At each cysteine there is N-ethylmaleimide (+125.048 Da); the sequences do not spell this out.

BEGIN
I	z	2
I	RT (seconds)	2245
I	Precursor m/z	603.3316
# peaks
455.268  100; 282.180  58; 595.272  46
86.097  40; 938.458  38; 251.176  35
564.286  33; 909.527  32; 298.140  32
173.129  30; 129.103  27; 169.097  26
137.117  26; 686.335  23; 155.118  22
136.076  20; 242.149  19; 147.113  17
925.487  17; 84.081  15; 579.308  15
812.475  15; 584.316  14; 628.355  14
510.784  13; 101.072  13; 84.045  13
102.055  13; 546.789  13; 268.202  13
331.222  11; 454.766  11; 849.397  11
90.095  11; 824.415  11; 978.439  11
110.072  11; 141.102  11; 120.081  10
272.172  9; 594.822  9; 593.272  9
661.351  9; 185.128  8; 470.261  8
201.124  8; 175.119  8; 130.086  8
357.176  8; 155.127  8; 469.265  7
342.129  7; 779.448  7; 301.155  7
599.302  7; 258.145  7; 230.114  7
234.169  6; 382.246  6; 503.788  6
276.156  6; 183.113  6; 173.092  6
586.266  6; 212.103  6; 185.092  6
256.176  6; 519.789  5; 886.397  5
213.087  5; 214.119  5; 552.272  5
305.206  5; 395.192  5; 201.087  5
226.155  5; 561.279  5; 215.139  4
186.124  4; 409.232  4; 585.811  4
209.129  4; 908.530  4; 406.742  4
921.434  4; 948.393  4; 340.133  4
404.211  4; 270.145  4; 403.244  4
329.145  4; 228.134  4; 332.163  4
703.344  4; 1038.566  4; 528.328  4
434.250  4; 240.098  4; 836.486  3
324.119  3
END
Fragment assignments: none made
Proposed peptide: unidentified
Measured neutral mass: 1204.649 Da

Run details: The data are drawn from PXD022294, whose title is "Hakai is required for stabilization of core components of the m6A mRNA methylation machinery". The sample was prepared from Drosophila melanogaster. The sample: strain: S2R+; material: cells; silac mix: Hakai knockdown (heavy) vs lacZ control knockdown (light), forward. Protease used: trypsin. Peptides were fragmented with HCD and the spectra were recorded on Q Exactive Plus.